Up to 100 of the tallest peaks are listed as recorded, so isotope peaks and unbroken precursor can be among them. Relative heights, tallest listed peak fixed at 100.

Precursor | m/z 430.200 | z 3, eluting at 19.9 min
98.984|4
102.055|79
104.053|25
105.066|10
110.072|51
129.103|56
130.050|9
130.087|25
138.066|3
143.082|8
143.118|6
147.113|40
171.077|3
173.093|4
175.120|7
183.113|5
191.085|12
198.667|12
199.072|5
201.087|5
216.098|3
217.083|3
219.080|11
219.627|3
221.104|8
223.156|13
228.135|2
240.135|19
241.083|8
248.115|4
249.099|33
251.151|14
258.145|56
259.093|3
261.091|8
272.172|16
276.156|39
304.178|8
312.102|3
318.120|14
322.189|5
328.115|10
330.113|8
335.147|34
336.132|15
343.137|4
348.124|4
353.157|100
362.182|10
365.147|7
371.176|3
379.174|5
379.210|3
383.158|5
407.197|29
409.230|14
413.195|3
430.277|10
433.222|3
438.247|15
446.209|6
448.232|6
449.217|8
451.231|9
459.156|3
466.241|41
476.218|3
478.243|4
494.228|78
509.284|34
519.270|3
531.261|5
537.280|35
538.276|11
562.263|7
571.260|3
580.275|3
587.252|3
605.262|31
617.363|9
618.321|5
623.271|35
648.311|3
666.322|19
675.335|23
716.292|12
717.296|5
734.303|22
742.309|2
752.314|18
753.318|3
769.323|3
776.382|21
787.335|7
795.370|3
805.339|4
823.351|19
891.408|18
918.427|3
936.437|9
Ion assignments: 102.055 immonium E, 104.053 immonium M, 110.072 immonium H, 129.103 y1-H2O, 130.087 y1-NH3, 147.113 y1, 173.093 int AE-CO, 191.085 int SM-CO, 199.072 b2-NH3, 201.087 int AE, 216.098 b2, 217.083 int ES, 219.080 int SM, 223.156 int HI-CO, 241.083 int EE-H2O, 251.151 int HI, 258.145 y2-H2O, 259.093 int EE, 261.091 int ME, 276.156 y2, 322.189 int HIA, 330.113 int ESM-H2O, 335.147 b3-H2O, 336.132 b3-NH3, 348.124 int ESM, 353.157 b3, 379.210 int QHI, 407.197 y3, 438.247 a4, 448.232 b4-H2O, 449.217 b4-NH3, 451.231 int HIAE, 466.241 b4, 476.218 y4-H2O, 494.228 y4, 509.284 a5, 519.270 b5-H2O, 537.280 b5, 605.262 y5-H2O, 623.271 y5, 648.311 b6-H2O, 666.322 b6, 734.303 y6-H2O, 752.314 y6, 753.318 y6 13C, 795.370 b7, 805.339 y7-H2O, 823.351 y7, 918.427 y8-H2O, 936.437 y8
Sequence: SQHIAEESMEK
Confidence: confident
Measured neutral mass: 1287.578 Da
Stretches of unproven order: S1-Q2
Probably co-isolated: LNGIDTHEHPR, 3+, precursor 430.22. Ions: 175.120 y1, 228.135 b2, 272.172 y2, 409.230 y3, 538.276 y4, 675.335 y5, 776.382 y6, 891.408 y7

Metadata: Sample conditions: organism: Treponema phagedenis; material: cell pellet. Digestion enzyme: trypsin. The mass spectrometer was Q Exactive.